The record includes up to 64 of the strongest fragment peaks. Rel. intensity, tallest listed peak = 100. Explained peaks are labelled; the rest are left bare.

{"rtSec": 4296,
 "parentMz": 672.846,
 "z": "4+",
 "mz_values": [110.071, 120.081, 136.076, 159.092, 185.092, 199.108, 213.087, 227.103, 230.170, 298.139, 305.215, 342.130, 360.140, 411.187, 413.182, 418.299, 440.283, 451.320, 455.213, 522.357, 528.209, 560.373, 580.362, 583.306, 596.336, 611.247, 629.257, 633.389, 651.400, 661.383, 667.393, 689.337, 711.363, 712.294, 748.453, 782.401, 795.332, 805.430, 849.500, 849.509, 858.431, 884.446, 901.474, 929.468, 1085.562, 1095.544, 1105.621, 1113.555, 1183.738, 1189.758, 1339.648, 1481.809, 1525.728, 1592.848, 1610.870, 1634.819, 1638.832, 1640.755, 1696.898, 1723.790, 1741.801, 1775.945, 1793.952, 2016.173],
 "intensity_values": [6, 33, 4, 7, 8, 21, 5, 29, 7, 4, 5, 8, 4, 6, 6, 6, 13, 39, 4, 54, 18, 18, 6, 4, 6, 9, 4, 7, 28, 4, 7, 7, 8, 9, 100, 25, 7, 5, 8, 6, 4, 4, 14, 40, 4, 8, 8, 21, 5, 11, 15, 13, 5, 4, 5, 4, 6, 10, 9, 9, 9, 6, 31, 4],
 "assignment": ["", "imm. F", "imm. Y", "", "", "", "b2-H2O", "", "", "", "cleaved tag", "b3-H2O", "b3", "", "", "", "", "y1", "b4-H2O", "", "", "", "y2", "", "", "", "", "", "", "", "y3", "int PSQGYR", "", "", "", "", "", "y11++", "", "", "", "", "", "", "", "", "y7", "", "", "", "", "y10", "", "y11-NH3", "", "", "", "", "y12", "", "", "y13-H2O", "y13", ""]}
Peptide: ETEIFFQPSQGYRPPPFSEK[TMTpro], probability 90%
Monoisotopic mass: 2687.3556 Da
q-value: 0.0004
Neutral mass: 2687.355 Da
Stretches of unproven order: E1-E3, I4-Q7, G11-R13, P14-F17

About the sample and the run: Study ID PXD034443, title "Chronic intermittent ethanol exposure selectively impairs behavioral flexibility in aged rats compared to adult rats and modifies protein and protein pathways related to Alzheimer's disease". The biological source of the sample is Rattus norvegicus. Sample details: material: hippocampus; time: young adult (8 weeks old at start); tmt mix: ethanol gavage and water gavage rats; fraction: 22. Cleavage enzyme: trypsin. MS/MS acquired on Q Exactive HF.